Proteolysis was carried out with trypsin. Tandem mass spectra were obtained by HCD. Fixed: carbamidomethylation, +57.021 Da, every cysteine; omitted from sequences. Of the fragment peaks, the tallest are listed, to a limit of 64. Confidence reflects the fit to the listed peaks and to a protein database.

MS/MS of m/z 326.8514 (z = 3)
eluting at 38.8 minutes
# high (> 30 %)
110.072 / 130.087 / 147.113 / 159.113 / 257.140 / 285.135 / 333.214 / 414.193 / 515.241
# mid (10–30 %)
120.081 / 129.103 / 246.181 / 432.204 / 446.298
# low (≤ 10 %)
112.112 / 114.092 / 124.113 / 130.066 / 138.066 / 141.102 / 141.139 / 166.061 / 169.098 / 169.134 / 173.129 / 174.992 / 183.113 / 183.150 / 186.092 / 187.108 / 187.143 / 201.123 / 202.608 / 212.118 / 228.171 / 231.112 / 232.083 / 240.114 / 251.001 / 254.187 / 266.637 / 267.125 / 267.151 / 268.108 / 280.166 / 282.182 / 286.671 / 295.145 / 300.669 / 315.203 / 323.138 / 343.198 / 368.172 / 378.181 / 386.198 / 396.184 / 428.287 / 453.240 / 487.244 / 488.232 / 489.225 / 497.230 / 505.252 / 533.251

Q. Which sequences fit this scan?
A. HFFTLSVK
Certainty: confident, 99%

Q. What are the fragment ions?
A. imm. H at 110.072, imm. F at 120.081, y1-H2O at 129.103, y1-NH3 at 130.087, y1 at 147.113, SV-CO internal at 159.113, SV-H2O internal at 169.098, LS-CO internal at 173.129, LS-H2O internal at 183.113, SV internal at 187.108, LS internal at 201.123, y2-H2O at 228.171, y2 at 246.181, a2 at 257.140, FF-CO internal at 267.151, b2 at 285.135, FF internal at 295.145, y3-H2O at 315.203, y3 at 333.214, b3-H2O at 414.193, y4-H2O at 428.287, b3 at 432.204, y4 at 446.298, b4-H2O at 515.241, b4 at 533.251

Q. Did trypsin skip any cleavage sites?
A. There are none.